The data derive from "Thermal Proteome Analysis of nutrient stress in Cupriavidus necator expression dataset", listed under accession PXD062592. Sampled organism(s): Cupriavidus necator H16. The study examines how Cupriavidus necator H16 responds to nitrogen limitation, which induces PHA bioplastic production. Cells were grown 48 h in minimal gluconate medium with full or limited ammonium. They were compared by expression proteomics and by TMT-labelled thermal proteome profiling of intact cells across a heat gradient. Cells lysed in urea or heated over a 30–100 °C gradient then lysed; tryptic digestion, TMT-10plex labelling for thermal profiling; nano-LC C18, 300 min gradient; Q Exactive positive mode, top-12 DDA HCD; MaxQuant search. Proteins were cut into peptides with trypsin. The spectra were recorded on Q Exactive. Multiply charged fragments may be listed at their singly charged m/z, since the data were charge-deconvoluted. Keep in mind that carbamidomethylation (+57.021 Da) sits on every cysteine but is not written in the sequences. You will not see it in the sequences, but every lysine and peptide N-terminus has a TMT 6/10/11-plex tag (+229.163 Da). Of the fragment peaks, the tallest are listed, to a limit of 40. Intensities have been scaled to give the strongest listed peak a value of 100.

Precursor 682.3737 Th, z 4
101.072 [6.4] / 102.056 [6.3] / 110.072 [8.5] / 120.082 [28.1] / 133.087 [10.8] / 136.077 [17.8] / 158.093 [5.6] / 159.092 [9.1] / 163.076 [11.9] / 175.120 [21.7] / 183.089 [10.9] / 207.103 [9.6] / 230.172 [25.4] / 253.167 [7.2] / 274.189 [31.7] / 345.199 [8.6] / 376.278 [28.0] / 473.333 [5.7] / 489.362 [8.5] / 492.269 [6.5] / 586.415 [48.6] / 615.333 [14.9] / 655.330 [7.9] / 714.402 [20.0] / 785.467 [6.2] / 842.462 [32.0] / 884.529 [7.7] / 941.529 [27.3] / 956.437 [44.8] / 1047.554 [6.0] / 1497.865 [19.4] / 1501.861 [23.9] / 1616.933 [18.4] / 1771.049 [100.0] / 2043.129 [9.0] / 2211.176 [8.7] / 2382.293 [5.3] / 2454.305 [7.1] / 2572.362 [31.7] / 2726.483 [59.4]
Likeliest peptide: DFYWDIRPKPEFGTIEVR, probability 0.99
PTMs: only the fixed ones
Calculated monoisotopic mass: 2725.4634 Da
Precursor mass error: +0.9 ppm
Backbone bonds with an ion: 9 of 17
Protein: Putative glutamate--cysteine ligase 2 (H16_A3627, Q0K5N7)
Residues: 222-239
Order taken from the database: W4-D5, I6-R7, P8-K9, P10-T14, I15-E16
Interpreted peaks: y13+ at 1771.049; p+ at 2726.483; b5+ at 956.437; y2+ at 274.189; F immonium at 120.082; intact tag at 230.172; y11+ at 1501.861; y1+ at 175.120; Y immonium at 136.077; W immonium at 159.092; b14+ at 2211.176; b1+ at 345.199; b3+ at 655.330; b2+ at 492.269; E immonium at 102.056; y9+ at 1047.554; y1-NH3+ at 158.093; y17+ at 2382.293